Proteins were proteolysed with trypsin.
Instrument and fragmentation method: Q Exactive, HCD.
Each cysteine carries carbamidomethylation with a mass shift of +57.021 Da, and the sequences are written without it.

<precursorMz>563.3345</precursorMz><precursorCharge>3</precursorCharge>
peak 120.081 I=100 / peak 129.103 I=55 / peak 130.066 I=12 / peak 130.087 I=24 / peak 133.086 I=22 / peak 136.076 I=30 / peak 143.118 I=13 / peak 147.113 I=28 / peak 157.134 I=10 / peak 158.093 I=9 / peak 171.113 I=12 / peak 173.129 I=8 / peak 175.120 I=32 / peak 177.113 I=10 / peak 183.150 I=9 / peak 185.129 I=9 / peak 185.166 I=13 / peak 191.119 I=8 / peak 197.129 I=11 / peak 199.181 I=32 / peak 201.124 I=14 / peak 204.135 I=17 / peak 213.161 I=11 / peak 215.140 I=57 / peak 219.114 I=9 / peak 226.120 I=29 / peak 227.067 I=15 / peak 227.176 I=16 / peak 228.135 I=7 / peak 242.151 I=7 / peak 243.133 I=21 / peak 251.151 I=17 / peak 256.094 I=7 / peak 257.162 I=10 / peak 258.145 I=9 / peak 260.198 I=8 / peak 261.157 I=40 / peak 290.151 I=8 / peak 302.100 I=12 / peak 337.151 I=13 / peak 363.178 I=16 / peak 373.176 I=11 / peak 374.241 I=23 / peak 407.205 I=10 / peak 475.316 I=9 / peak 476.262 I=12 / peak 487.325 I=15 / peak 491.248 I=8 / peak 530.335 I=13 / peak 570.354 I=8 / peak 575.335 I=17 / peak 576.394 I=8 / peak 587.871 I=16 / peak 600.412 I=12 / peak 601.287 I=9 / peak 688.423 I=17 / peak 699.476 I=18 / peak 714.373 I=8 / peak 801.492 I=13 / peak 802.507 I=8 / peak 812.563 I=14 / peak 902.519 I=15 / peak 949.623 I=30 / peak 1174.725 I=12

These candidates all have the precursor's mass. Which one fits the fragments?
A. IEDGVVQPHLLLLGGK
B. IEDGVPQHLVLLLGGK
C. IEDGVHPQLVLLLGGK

Chosen: B (IEDGVPQHLVLLLGGK).

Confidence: firm
Fragment matches:
y(1)+ +K: 147.113
y(2)+ +G: 204.135
y(3)+ +G: 261.157
y(4)+ +L: 374.241
y(5)+ +L: 487.325
y(6)+ +L: 600.412
y(7)+ +V: 699.476
y(8)+ +L: 812.563
y(9)+ +H: 949.623
y(9)++: 475.316
y(11)+ +PQ: 1174.725
y(11)++: 587.871
b(2)+ +IE: 243.133
y(1)-H2O+: 129.103
y(1)-NH3+: 130.087
a(2)+: 215.140
int. LGG: 228.135
int. EDG: 302.100
int. PQH: 363.178
int. PQHL: 476.262
int. PQHLV: 575.335